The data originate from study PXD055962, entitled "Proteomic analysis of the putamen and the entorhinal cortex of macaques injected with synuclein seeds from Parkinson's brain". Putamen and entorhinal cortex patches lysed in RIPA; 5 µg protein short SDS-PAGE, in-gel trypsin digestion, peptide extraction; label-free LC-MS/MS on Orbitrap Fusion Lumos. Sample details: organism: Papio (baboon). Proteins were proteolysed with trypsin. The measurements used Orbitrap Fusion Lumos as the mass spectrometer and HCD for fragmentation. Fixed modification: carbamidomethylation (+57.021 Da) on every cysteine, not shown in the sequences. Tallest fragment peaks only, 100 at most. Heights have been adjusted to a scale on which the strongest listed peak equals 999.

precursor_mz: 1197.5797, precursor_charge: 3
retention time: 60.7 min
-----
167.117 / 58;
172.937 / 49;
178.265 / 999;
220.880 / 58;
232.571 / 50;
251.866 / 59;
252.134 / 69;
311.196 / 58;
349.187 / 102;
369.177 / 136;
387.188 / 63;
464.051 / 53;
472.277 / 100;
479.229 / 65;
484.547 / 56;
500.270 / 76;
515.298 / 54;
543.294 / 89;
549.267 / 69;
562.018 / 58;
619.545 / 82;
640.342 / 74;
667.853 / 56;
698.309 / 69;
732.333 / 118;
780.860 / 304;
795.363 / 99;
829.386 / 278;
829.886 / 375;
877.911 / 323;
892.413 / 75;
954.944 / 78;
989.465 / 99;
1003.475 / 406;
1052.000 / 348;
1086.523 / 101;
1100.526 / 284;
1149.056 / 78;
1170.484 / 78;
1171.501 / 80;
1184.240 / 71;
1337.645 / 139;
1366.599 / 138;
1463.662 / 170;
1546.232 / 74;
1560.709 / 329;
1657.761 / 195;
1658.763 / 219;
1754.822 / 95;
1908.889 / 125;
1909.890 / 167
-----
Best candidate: ELSGLPSGPSAGSGPPPPPPGPPPPPVSTSSGSDESASR
Probability correct: 90%
Elemental formula: C154H240N42O57
Calculated mass: 3589.7172 Da
Backbone bonds with an ion: 14 of 38
What each peak is: internal GPP = 252.134 | internal GPPP = 349.187 | b4-H2O = 369.177 | b4 = 387.188 | a5 = 472.277 | b5 = 500.270 | internal PPPPPG = 543.294 | y5 = 549.267 | y15^2+ = 732.333 | y16^2+ = 780.860 | y17^2+ = 829.386 | y17^2+ M+1 = 829.886 | y18^2+ = 877.911 | y20^2+ = 954.944 | y21^2+ = 1003.475 | y22^2+ = 1052.000 | y23^2+ = 1100.526 | y24^2+ = 1149.056 | y12 = 1170.484 | y14 = 1366.599 | y15 = 1463.662 | y34^2+ = 1546.232 | y16 = 1560.709 | y17 = 1657.761 | y17 M+1 = 1658.763 | y18 = 1754.822 | y20 = 1908.889 | y20 M+1 = 1909.890